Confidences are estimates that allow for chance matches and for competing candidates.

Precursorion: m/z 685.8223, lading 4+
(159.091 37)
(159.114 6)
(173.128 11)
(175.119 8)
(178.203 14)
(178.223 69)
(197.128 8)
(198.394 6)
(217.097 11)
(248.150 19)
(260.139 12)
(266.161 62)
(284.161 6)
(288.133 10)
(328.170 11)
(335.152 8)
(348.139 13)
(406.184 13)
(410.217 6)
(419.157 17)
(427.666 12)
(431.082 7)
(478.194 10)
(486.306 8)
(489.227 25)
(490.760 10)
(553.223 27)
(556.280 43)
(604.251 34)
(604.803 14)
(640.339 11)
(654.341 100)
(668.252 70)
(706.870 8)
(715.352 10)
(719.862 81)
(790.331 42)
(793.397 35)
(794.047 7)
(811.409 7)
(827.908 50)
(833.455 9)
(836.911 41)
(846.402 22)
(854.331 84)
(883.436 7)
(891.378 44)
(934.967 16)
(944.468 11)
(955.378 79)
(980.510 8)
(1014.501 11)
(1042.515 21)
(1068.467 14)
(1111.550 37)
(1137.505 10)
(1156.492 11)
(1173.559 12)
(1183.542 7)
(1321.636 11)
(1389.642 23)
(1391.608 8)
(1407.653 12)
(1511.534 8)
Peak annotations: 159.091 = Imm-W; 175.119 = y1; 197.128 = int. PV; 248.150 = b2-H2O; 260.139 = int. TW-CO; 266.161 = b2; 288.133 = int. TW; 328.170 = int. MPV; 335.152 = y2; 406.184 = y3; 419.157 = y6-NH3^2; 427.666 = y6^2; 478.194 = y7^2; 489.227 = y4-CH4SO; 490.760 = b8^2; 553.223 = y4; 556.280 = b9^2; 604.251 = y5-CH4SO; 604.803 = b10^2; 654.341 = b11^2; 668.252 = y5; 719.862 = b12^2; 790.331 = y6-CH4SO; 793.397 = b13^2; 827.908 = b14-H2O^2; 836.911 = b14^2; 854.331 = y6; 891.378 = y7-CH4SO; 934.967 = b16-H2O^2; 955.378 = y7; 980.510 = b8; 1068.467 = y8; 1111.550 = b9
Call: HKPFVSHFMPVMFSLTWDM[Oxidation]AC[Carbamidomethyl]R
Certainty: 99%
PTMs: oxidation on M19 and carbamidomethylation on C21 | Formula: C125H182N32O30S4 | Error: +0.7 ppm | Explained intensity: 74% | Cleavages seen: 15 of 21 | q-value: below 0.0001 | Source protein: Elongation factor Tu, mitochondrial (TUFM, P49411) | Position in protein: 370-391 | Organism: Homo sapiens | Residues the ladder does not order: H1-K2, P3-F8

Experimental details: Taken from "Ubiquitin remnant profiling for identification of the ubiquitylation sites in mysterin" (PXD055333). Species: Homo sapiens. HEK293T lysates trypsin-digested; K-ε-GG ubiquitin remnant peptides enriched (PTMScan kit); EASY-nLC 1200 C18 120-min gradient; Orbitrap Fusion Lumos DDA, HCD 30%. Protease used: trypsin. Fragmentation was carried out by HCD, with Orbitrap Fusion Lumos as the instrument.